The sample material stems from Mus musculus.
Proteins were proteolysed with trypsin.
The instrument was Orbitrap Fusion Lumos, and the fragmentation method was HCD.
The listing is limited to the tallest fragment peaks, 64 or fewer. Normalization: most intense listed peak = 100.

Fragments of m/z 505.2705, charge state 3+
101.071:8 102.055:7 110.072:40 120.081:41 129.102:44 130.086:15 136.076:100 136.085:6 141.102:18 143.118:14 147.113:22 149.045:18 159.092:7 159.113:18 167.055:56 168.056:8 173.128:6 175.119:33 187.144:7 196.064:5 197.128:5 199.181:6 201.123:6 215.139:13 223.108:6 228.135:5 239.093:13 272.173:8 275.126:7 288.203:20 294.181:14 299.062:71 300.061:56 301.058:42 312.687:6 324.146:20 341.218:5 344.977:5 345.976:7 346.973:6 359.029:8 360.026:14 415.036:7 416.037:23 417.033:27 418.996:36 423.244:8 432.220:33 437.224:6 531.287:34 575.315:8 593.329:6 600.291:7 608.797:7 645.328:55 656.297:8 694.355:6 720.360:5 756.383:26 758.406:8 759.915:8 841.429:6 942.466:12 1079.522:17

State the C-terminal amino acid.
R = arginine.

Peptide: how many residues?
It contains 12 residues.

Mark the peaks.
175.119 is y1, 432.220 is y3, 531.287 is y4, 645.328 is y5, 758.406 is y6, 593.329 is b5, 756.383 is b6, 575.315 is b5-H2O, 101.071 is immonium Q, 102.055 is immonium E, 136.076 is immonium Y

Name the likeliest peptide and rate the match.
KYISTYINVQER, 99%